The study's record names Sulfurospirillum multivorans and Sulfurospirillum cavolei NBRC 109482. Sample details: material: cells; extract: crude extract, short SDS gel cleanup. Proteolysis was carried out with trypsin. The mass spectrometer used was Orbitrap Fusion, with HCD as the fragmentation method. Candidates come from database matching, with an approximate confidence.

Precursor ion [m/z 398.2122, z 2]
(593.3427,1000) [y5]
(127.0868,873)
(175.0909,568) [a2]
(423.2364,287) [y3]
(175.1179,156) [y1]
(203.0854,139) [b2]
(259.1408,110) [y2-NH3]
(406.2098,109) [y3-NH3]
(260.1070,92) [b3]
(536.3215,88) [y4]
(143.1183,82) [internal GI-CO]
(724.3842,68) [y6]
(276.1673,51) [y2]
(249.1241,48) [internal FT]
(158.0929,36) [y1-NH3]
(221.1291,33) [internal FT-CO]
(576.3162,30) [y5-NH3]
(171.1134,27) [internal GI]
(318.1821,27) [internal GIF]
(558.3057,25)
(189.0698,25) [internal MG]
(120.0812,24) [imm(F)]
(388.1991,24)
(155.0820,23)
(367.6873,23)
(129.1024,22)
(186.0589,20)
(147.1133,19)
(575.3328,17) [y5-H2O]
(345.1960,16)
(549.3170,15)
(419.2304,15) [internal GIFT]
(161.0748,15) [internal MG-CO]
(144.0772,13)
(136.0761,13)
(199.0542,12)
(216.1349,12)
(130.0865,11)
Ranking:
- AMGIFTR (high, 99%)
Modifications: none
Precursor mass error: -1.3 ppm
Share of listed intensity explained: 73%
Bonds covered: 6 of 6
Taxon: Sulfurospirillum multivorans
Residues the ladder does not order: none